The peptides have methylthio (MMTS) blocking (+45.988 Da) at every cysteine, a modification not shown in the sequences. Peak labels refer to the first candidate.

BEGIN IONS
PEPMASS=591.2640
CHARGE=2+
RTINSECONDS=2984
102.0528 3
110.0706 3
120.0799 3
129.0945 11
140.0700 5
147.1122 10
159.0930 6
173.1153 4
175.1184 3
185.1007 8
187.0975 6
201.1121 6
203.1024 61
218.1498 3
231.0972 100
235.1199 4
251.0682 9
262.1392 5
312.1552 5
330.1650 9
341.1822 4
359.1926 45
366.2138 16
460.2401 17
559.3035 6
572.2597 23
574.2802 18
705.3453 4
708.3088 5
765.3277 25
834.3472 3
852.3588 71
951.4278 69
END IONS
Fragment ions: y1+ at 147.1122, a2+ at 203.1024, b2+ at 231.0972, y2+ at 262.1392, b3-H2O+ at 312.1552, b3+ at 330.1650, y3-H2O+ at 341.1822, y3+ at 359.1926, y4+ at 460.2401, y5+ at 559.3035, y6+ at 708.3088, y7+ at 765.3277, y8-H2O+ at 834.3472, y8+ at 852.3588, y9+ at 951.4278
Assignment: TEVSGCVTPDK
Estimated confidence: 0.99
Mods: only the fixed ones | Molecular formula: C47H80N12O19S2 | Intensity explained: 77% | Cleavages seen: 9 of 10 | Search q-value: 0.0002 | Protein: CVNH domain-containing protein (HPBE_LOCUS6989, A0A3P7X8M9) | Measured neutral mass: 1180.513 Da | Residues whose order the peaks leave open: T1-E2

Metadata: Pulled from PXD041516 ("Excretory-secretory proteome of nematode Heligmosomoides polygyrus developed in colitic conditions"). In terms of species, the sample is from Heligmosomoides polygyrus bakeri. Sample details: material: excretory-secretory products; time: L4 stage (6 days post infection). Enzyme used for proteolysis: trypsin. Data were collected on LTQ Orbitrap Elite.